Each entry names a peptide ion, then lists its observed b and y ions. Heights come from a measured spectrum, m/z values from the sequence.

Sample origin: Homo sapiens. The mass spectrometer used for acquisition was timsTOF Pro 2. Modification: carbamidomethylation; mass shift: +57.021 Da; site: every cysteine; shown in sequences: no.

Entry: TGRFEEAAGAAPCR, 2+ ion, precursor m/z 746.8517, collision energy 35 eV
[432.202]=84 (y3)
[574.277]=22 (y5)
[591.289]=100 (b5)
[791.368]=34 (b7)
[902.415]=20 (y9)
[919.427]=88 (b9)
[1061.501]=52 (b11)
[1178.526]=100 (y11)
[1318.584]=20 (b13)

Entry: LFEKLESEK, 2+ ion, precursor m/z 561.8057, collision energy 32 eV
[363.187]=31 (y3)
[390.202]=52 (b3)
[492.230]=71 (y4)
[518.297]=73 (b4)
[605.314]=66 (y5)
[631.381]=49 (b5)
[733.409]=58 (y6)
[862.452]=41 (y7)
[1009.520]=100 (y8)

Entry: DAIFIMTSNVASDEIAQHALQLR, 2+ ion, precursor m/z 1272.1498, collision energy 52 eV
[300.155]=62 (b3)
[529.346]=100 (y4)
[600.383]=13 (y5)
[879.428]=80 (b8)
[1451.760]=15 (y13)

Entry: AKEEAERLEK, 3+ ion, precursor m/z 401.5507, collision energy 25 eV
[276.155]=84 (y2)
[329.182]=28 (b3)
[373.214]=49 (y6 2+)
[389.239]=28 (y3)
[407.706]=17 (b7 2+)
[437.735]=47 (y7 2+)
[458.225]=100 (b4)
[464.248]=23 (b8 2+)
[502.256]=15 (y8 2+)
[545.341]=22 (y4)
[566.304]=50 (y9 2+)
[674.383]=14 (y5)
[745.420]=39 (y6)
[874.463]=48 (y7)
[927.489]=23 (b8)
[1003.505]=25 (y8)